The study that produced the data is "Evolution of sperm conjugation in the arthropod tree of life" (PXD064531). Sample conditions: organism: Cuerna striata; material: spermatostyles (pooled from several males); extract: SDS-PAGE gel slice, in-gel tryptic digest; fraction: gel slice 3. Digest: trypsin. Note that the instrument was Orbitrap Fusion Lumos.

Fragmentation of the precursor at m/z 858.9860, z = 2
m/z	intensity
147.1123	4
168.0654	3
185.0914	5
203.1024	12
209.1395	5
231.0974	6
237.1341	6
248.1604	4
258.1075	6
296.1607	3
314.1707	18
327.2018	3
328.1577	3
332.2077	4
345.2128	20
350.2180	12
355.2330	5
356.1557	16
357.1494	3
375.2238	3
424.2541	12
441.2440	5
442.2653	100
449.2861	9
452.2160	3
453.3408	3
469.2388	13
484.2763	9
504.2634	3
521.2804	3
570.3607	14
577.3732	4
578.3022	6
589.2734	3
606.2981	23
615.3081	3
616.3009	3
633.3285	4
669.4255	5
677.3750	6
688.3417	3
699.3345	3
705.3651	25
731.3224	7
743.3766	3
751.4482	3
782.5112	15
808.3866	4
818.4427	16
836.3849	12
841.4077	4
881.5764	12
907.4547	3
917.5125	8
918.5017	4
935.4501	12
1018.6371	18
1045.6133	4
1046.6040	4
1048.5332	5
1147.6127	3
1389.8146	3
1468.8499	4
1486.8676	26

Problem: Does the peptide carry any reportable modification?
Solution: No, none to report.

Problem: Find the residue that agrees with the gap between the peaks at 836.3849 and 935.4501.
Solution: For a gap of 99.0652, the match is valine (V), with residue mass 99.0684.

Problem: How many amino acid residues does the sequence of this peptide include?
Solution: The peptide is 16 residues long.

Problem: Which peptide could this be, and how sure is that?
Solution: TEPSGNIHVIVKPPTK
Reliability: very high

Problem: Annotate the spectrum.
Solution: y(4) 442.2653 | y(14) 1486.8676 | int PSGNIH 606.2981 | y(3) 345.2128 | y(9) 1018.6371 | int PSGN 356.1557 | y(7) 782.5112 | y(5) 570.3607 | int PSGNI 469.2388 | y(4)-18 424.2541 | a(2) 203.1024 | y(8) 881.5764 | int IHV 350.2180 | b(9) 935.4501 | b(8) 836.3849 | int HVIV 449.2861 | int HV 237.1341 | b(2) 231.0974 | int HV-28 209.1395 | y(6) 669.4255 | b(10) 1048.5332 | int PS 185.0914 | y(14)-18 1468.8499 | y(2) 248.1604 | y(1) 147.1123 | a(8) 808.3866 | int PPT 296.1607 | y(13) 1389.8146 | b(11) 1147.6127 | a(9) 907.4547 | b(7) 699.3345 | y(3)-18 327.2018

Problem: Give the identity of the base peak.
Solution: What appears at m/z 442.2653 is y(4), namely the last 4 residues (PPTK), charge 1+.

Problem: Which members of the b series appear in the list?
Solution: b2, b7, b8, b9, b10 and b11.

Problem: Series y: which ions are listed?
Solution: y1, y2, y3, y4, y5, y6, y7, y8, y9, y13 and y14.

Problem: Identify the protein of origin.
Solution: Uncharacterized protein (g.29255, A0A1B6FNW6, Cuerna arida), residues 404 to 419 (shared; other genes: 1).